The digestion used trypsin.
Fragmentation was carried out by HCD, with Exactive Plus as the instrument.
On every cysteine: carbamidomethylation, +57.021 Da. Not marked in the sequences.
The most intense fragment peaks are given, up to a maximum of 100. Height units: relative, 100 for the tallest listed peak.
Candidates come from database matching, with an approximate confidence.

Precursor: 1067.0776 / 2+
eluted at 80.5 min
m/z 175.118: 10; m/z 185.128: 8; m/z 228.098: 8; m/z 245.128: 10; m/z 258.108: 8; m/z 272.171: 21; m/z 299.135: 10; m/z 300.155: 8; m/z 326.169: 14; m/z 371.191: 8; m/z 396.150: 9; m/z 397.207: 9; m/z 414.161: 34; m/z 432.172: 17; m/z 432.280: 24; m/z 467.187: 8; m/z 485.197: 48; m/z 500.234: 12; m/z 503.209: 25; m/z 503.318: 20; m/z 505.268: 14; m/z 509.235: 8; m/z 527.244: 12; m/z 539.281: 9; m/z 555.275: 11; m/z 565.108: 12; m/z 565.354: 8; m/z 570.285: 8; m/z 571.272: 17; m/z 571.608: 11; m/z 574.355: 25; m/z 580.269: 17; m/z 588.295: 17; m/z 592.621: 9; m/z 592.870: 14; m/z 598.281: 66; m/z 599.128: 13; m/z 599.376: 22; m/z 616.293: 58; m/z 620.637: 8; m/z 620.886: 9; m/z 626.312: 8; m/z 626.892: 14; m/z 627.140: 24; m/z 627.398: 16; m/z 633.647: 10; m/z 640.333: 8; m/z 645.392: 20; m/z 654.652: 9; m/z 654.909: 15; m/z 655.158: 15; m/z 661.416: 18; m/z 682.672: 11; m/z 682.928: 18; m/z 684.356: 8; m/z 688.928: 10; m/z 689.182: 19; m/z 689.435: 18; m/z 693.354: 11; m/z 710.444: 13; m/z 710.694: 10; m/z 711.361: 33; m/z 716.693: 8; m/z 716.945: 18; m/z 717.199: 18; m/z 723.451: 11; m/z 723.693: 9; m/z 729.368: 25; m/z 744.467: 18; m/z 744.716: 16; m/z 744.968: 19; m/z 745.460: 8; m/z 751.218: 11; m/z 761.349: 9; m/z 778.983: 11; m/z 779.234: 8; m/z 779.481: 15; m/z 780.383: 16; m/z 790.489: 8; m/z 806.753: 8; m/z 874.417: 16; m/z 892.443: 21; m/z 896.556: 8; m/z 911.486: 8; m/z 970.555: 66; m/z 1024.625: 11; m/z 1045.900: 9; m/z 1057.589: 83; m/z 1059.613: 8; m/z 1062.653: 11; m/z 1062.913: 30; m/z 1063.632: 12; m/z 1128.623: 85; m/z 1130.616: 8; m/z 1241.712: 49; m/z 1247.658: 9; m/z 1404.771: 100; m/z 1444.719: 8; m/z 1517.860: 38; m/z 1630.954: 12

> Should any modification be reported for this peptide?
No reportable modification.

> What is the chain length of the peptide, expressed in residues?
22 amino acid residues.

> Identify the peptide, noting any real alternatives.
SGTADALIYLASPEVAAATALK (confidence 99%)

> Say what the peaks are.
1404.771 = y14, 1128.623 = y12, 1057.589 = y11, 970.555 = y10, 598.281 = b7-H2O, 616.293 = b7, 1241.712 = y13, 485.197 = b6-H2O, 1517.860 = y15, 414.161 = b5-H2O, 711.361 = b8-H2O, 574.355 = y6, 503.209 = b6, 432.280 = y4, 892.443 = b9, 503.318 = y5, 645.392 = y7, 744.467 = y8, 432.172 = b5, 588.295 = a7, 326.169 = internal PEV, 1630.954 = y16, 299.135 = b4-H2O, 397.207 = internal PEVA, 539.281 = internal PEVAAA, 371.191 = internal ADAL, 300.155 = internal DAL, 228.098 = b3-H2O, 258.108 = internal ADA, 185.128 = internal AL

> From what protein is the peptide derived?
Aconitase (Moth_1882, Q2RHA7), residues 385 to 406; it is shared, with other genes numbering 1.

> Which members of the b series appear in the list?
b5, b6, b7 and b9.

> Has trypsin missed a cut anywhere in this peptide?
None present.

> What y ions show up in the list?
y4, y5, y6, y7, y8, y10, y11, y12, y13, y14, y15 and y16.